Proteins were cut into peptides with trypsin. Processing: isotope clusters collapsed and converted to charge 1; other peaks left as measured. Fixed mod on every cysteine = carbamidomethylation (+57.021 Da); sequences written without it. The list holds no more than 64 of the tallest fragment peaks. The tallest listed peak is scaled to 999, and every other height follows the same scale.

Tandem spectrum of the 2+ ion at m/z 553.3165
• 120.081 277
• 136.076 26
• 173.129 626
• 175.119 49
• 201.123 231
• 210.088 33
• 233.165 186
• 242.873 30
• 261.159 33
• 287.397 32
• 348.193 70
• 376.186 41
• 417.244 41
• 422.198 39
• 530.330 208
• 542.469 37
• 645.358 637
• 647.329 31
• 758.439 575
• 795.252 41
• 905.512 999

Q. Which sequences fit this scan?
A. SLFIDLLER
Probability correct: 99%

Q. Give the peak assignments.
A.
  175.119 y1+ +R
  417.244 y3+ +LE
  530.330 y4+ +L
  645.358 y5+ +D
  758.439 y6+ +I
  905.512 y7+ +F
  201.123 b2+ +SL
  348.193 b3+ +F
  173.129 a2+
  233.165 internal-LF-CO
  261.159 internal-LF
  376.186 internal-FID
  120.081 immonium F

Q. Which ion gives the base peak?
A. The m/z 905.512 peak is y7+, meaning the last 7 residues (FIDLLER), charge 1+.